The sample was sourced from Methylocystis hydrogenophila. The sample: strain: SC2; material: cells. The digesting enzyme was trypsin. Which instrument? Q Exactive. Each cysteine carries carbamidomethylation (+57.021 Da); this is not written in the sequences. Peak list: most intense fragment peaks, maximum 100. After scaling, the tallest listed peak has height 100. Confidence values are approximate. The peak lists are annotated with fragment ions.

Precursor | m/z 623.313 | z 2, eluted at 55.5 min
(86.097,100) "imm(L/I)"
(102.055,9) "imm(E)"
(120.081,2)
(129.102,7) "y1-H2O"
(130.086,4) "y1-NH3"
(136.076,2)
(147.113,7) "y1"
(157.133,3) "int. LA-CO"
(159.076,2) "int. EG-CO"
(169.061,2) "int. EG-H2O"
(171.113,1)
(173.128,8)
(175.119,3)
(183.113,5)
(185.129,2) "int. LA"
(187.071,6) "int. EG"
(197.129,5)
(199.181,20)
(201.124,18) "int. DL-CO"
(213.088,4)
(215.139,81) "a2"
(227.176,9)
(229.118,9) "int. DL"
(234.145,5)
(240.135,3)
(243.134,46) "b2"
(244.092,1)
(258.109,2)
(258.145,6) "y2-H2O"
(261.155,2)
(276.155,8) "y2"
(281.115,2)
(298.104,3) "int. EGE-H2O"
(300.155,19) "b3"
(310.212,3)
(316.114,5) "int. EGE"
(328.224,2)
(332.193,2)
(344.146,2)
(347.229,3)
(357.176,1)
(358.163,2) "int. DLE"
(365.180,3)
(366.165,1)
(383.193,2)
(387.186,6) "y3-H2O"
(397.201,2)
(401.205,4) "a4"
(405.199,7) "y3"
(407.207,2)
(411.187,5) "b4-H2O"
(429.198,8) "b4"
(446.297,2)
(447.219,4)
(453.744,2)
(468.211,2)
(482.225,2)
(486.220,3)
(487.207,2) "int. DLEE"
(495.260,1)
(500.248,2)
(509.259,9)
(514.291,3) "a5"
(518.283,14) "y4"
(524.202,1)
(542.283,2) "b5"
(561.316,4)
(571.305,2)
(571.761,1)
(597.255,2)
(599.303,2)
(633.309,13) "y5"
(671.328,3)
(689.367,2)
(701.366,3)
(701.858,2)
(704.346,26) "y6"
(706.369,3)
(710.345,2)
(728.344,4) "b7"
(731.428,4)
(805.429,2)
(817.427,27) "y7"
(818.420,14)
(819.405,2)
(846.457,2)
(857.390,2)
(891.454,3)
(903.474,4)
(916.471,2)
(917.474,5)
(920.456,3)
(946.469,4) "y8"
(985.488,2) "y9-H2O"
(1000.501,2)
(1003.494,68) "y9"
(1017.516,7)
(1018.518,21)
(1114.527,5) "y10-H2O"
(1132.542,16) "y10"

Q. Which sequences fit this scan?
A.
* LEGELADLEEK (0.99)
Likely co-fragmented peptide: LLTVEQIDANK/2 at m/z 622.35, with 227.176 (b2); 261.155 (y2); 328.224 (b3); 332.193 (y3); 447.219 (y4); 916.471 (y8); 1017.516 (y9)